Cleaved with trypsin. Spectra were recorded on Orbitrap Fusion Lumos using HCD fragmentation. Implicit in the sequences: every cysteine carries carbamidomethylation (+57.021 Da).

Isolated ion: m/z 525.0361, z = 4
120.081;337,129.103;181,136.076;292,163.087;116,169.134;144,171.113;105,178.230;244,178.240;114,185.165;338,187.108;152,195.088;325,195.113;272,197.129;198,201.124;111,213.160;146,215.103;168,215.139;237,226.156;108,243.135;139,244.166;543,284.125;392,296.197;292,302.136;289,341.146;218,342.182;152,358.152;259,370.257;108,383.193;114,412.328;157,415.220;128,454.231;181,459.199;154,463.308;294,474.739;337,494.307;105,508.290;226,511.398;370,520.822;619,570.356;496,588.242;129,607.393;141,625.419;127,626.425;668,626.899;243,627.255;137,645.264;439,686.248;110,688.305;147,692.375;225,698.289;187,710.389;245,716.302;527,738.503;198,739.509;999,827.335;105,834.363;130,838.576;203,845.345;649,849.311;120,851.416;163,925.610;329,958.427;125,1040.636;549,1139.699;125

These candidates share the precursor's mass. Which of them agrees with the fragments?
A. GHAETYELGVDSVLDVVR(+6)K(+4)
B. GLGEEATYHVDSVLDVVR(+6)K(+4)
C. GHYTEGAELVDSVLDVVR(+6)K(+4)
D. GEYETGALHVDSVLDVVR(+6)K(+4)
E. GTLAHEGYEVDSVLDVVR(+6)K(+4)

C - GHYTEGAELVDSVLDVVR(+6)K(+4).

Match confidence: 0.99
Peak assignments:
ion	m/z
y6+	739.509
y5+	626.425
b8+	845.345
y9++	520.822
y9+	1040.636
b7+	716.302
y10++	570.356
b6+	645.264
int. VDS-H2O	284.125
y4+	511.398
int. LV-CO	185.165
y8+	925.610
b2+	195.088
y8++	463.308
immonium Y	136.076
int. VDS	302.136
b3+	358.152
y11++	626.899
int. EL-CO	215.139
y7+	838.576
b7-H2O+	698.289
int. VD	215.103
y3+	412.328
b4+	459.199
int. SV	187.108
a7+	688.305
int. LV	213.160
int. EL	243.135
b6-H2O+	627.255
b5+	588.242
int. LVDS	415.220
b9+	958.427
y10+	1139.699
y6++	370.257
b8-H2O+	827.335